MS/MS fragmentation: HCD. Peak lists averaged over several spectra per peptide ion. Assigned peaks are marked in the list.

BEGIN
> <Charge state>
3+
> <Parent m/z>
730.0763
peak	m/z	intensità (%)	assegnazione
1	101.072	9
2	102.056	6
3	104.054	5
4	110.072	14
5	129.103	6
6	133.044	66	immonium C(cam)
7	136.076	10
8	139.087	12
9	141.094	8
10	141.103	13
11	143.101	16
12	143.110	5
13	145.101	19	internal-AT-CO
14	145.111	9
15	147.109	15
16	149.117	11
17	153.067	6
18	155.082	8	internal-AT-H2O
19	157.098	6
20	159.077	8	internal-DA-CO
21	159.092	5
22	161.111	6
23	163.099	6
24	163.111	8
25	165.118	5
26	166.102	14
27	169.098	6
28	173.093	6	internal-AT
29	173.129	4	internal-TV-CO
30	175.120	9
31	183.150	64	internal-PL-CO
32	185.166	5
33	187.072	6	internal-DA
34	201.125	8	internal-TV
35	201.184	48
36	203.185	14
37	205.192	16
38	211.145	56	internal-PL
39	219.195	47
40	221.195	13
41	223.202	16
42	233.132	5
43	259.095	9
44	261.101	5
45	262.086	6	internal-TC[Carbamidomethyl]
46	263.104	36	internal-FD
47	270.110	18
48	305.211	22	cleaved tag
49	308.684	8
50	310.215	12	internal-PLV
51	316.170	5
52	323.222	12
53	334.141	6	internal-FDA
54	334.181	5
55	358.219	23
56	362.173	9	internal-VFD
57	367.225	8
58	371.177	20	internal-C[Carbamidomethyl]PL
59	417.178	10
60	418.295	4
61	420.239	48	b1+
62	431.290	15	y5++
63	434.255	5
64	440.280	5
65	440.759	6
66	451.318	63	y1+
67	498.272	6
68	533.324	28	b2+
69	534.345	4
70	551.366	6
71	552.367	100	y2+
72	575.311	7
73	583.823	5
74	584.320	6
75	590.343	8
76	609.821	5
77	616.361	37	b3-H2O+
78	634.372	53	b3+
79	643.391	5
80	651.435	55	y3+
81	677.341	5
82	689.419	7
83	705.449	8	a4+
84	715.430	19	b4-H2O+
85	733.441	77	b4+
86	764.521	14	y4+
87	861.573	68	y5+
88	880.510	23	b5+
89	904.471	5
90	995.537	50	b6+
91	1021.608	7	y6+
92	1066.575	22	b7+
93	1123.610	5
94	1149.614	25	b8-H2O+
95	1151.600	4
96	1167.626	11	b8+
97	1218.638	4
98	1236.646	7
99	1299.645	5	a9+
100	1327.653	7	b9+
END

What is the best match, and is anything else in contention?
[iTRAQ8plex]-DLTVFDATC[Carbamidomethyl]PLVTK[iTRAQ8plex] - almost certain

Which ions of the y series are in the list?
y1, y2, y3, y4, y5 and y6.

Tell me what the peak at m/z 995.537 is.
Peak m/z 995.537 -> b6+: the first 6 residues (DLTVFD), charge 1+.

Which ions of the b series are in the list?
b1, b2, b3, b4, b5, b6, b7, b8 and b9.